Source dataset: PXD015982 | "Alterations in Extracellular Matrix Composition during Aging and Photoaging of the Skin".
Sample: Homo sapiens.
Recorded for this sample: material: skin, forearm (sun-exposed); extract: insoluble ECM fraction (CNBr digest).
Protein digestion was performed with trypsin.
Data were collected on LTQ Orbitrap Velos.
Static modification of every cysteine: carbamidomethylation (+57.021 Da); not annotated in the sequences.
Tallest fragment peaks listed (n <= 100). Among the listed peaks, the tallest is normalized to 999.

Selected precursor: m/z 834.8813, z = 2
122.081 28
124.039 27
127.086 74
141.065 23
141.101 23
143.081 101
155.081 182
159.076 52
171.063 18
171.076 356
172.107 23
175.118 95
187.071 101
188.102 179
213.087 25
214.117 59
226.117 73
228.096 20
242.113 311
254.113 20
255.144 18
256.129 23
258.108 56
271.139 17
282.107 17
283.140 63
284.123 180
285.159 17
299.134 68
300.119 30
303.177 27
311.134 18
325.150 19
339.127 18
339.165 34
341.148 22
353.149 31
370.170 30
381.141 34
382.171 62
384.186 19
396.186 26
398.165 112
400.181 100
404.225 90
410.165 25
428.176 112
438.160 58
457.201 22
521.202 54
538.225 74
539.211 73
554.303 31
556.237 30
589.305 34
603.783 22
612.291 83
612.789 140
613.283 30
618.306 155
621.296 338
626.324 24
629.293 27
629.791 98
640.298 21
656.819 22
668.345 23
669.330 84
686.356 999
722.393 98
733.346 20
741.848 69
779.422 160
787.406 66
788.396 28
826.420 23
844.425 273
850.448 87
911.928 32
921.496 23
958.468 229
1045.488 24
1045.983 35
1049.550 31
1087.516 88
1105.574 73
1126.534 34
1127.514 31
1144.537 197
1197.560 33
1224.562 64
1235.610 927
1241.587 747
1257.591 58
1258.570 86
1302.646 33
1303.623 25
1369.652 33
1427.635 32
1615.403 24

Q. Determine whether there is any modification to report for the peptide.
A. Yes. Present: oxidation on P3.

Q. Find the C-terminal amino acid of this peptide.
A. Arginine (R).

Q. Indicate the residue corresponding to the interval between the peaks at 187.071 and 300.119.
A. Peak-to-peak difference 113.048; matches proline (P) with oxidation, residue mass 113.048.

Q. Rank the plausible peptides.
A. GEP[Oxidation]GAPGENGTPGQTGAR
Confidence: 0.90

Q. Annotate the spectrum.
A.
- 175.12: y1 +R
- 303.18: y3 +GA
- 404.23: y4 +T
- 589.31: y6 +GQ
- 686.36: y7 +P
- 787.41: y8 +T
- 844.43: y9 +G
- 958.47: y10 +N
- 1087.52: y11 +E
- 1144.54: y12 +G
- 1241.59: y13 +P
- 621.30: y13²⁺
- 656.82: y14²⁺ +A
- 1369.65: y15 +G
- 741.85: y16²⁺ +P[Oxidation]
- 187.07: b2 +GE
- 300.12: b3 +P[Oxidation]
- 428.18: b5 +GA
- 668.35: y7-H2O
- 669.33: y7-NH3
- 826.42: y9-H2O
- 1126.53: y12-H2O
- 1127.51: y12-NH3
- 1224.56: y13-NH3
- 612.29: y13-H2O²⁺
- 612.79: y13-NH3²⁺
- 282.11: b3-H2O
- 339.13: b4-H2O
- 410.17: b5-H2O
- 159.08: a2
- 400.18: a5
- 127.09: internal-PG-CO
- 143.08: internal-P[Oxidation]G-CO
- 155.08: internal-PG
- 171.08: internal-P[Oxidation]G
- 226.12: internal-GAP
- 242.11: internal-P[Oxidation]GA
- 256.13: internal-GTP
- 283.14: internal-PGQ
- 284.12: internal-PGE
- 339.17: internal-P[Oxidation]GAP
- 370.17: internal-NGTP
- 384.19: internal-TPGQ
- 396.19: internal-P[Oxidation]GAPG
- 398.17: internal-PGEN
- 556.24: internal-PGENGT

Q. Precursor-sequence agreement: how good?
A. The expected m/z is 834.8822, making the error -1.1 ppm.